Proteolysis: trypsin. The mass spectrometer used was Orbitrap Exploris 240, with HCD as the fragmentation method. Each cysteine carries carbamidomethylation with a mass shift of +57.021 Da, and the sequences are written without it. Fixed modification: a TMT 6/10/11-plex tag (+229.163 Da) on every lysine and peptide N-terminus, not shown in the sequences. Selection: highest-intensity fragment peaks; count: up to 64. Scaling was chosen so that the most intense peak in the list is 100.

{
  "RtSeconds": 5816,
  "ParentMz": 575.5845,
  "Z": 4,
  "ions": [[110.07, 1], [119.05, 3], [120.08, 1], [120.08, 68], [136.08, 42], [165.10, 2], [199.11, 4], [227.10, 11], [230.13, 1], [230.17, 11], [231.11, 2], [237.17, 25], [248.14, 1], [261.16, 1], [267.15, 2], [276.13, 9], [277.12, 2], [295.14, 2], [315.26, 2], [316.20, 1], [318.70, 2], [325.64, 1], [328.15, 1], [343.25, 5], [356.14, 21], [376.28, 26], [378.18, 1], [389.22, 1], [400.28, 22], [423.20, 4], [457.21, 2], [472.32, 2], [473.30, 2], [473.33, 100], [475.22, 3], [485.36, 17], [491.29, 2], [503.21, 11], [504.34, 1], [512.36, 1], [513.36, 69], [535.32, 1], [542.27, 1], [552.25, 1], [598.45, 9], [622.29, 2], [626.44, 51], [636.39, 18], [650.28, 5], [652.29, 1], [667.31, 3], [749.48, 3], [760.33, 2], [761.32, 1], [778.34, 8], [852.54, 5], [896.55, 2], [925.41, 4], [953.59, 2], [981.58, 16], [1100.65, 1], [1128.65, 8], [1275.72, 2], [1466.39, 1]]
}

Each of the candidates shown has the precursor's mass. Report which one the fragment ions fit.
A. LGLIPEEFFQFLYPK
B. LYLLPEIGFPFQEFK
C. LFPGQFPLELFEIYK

A fits best.

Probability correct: 0.99
Explained peaks:
  120.08 imm. F
  136.08 imm. Y
  199.11 internal-PE-CO
  227.10 internal-PE
  230.17 whole tag
  237.17 y2++
  248.14 internal-FQ-CO
  261.16 internal-FL
  267.15 internal-FF-CO
  276.13 internal-FQ
  277.12 internal-EF
  295.14 internal-FF
  315.26 a1
  318.70 y3++
  343.25 b1
  356.14 internal-PEE
  376.28 y1
  389.22 internal-QFL
  400.28 b2
  423.20 internal-FFQ
  473.33 y2
  485.36 a3
  503.21 internal-PEEF
  513.36 b3
  552.25 internal-EFFQ
  598.45 a4
  626.44 b4
  636.39 y3
  650.28 internal-PEEFF
  749.48 y4
  778.34 internal-PEEFFQ
  852.54 b6
  896.55 y5
  953.59 a7
  981.58 b7
  1100.65 a8
  1128.65 b8
  1275.72 b9